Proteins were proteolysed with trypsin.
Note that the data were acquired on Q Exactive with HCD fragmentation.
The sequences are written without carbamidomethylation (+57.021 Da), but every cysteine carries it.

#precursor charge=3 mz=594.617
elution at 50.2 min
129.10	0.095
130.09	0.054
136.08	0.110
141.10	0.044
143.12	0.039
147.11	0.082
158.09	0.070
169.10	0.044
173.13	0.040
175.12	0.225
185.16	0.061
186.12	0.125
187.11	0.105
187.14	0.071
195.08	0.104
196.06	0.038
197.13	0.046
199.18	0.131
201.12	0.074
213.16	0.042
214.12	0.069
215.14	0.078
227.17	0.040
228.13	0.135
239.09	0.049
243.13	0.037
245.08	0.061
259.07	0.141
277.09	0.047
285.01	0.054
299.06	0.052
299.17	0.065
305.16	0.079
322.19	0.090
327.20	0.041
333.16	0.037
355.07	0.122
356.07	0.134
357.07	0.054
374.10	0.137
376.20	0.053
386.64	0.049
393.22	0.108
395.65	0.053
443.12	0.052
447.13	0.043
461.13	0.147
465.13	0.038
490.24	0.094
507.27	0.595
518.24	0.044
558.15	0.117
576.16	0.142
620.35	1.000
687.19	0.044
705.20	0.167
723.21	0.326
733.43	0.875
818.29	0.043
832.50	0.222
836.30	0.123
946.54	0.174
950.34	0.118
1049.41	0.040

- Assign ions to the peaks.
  [(620.35, "y5"), (733.43, "y6"), (507.27, "y4"), (723.21, "b6"), (175.12, "y1"), (832.50, "y7"), (946.54, "y8"), (705.20, "b6-H2O"), (461.13, "b4-H2O"), (576.16, "b5-H2O"), (259.07, "b2-H2O"), (374.10, "b3-H2O"), (228.13, "int(IN)"), (199.18, "int(LI-CO)"), (186.12, "int(NV-CO)"), (836.30, "b7"), (950.34, "b8"), (393.22, "y3"), (490.24, "y4-NH3"), (322.19, "y2"), (305.16, "y2-NH3"), (215.14, "int(EI-CO)"), (158.09, "y1-NH3"), (214.12, "int(NV)"), (299.17, "int(INA)"), (185.16, "int(VL-CO)"), (245.08, "int(DE)"), (376.20, "y3-NH3"), (277.09, "b2"), (818.29, "b7-H2O"), (447.13, "int(DSDE)"), (213.16, "int(VL)"), (327.20, "int(INV)"), (227.17, "int(LI)"), (1049.41, "b9"), (465.13, "int(M[Oxidation]DSD)"), (243.13, "int(EI)"), (333.16, "int(NAF)")]

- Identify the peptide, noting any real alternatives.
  {"EM[Oxidation]DSDEINVLINAFR": "secure, 99%"}

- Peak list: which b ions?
  b2, b6, b7, b8 and b9.

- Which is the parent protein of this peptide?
  AAA domain-containing protein (Cthe_3191, A3DKA7, Acetivibrio thermocellus), residues 261 to 275.

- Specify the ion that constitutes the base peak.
  m/z 620.35 is y5: the last 5 residues (INAFR), charge 1+.